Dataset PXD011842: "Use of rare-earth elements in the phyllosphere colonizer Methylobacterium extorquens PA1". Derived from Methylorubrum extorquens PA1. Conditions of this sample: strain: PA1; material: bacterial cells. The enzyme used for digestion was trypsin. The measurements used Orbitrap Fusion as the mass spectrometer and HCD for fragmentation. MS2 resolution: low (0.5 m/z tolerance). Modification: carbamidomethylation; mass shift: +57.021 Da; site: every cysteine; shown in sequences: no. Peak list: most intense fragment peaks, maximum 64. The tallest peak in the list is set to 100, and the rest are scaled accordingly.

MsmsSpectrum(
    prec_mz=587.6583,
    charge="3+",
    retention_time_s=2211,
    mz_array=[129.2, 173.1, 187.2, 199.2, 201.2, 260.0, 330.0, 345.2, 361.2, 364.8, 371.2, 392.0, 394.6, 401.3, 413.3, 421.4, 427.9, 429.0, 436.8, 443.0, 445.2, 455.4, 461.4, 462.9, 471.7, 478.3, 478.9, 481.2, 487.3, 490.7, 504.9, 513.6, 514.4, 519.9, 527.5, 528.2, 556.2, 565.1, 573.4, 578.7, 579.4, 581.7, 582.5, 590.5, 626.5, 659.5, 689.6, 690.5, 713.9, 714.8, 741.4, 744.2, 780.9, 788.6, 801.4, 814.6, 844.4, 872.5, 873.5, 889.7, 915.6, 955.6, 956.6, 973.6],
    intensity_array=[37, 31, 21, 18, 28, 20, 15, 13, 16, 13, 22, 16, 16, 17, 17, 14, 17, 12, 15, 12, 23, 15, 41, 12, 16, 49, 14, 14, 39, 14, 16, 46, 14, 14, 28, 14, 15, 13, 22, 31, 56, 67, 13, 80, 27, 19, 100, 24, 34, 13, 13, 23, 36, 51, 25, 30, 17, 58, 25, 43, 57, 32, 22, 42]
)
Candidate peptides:
1) TIRPMDSATVVESVKK [high]
Calculated monoisotopic mass: 1759.9502 Da | Precursor error: +1.6 ppm | Matched intensity: 37% | Backbone bonds with an ion: 7 of 15 | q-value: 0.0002 | Observed mass: 1759.953 Da
Fragment ions:
- 129.2: y1-H2O
- 187.2: a2
- 401.3: b7(2+)
- 427.9: b8-H2O(2+)
- 436.8: b8(2+)
- 461.4: y4
- 481.2: y9(2+)
- 487.3: b9(2+)
- 590.5: y5
- 689.6: y6
- 690.5: y6 13C
- 744.2: b14(2+)
- 788.6: y7
- 872.5: b8
- 873.5: b8 13C
- 889.7: y8
- 973.6: b9